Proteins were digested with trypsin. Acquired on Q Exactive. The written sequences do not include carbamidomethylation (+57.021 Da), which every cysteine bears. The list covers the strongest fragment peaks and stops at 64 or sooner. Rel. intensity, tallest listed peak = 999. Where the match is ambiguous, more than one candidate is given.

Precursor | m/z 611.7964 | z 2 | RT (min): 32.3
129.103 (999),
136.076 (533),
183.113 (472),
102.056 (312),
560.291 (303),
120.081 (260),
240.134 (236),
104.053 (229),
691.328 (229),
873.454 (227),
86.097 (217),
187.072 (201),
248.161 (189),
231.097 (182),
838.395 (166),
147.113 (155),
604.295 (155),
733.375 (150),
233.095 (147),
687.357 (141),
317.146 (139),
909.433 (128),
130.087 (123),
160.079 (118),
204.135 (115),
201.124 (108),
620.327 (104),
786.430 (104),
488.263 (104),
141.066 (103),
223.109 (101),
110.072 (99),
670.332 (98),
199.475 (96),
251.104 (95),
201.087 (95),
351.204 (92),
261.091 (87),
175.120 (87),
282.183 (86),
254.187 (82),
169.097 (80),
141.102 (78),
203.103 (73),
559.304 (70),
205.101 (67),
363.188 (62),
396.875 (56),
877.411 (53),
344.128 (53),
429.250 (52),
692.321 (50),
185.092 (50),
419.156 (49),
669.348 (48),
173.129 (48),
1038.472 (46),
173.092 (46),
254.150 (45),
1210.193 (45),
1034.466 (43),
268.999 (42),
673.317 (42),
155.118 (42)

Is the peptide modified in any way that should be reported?
No reportable modification.

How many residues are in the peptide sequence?
11 residues long.

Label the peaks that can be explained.
147.11  y1 +K
204.14  y2 +G
351.20  y3 +F
488.26  y4 +H
559.30  y5 +A
687.36  y6 +Q
786.43  y7 +V
873.45  y8 +S
187.07  b2 +AD
129.10  y1-H2O
130.09  y1-NH3
670.33  y6-NH3
419.16  b4-H2O
110.07  H immonium
120.08  F immonium
136.08  Y immonium

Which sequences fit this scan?
ADYSVQAHFGK [99%]

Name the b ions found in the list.
b2.

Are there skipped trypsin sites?
No, none.

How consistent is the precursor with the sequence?
The calculated m/z comes out at 611.7962, for an error of +0.3 ppm.

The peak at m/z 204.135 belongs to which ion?
The ion at m/z 204.135 is y2, corresponding to the last 2 residues (GK), charge 1+.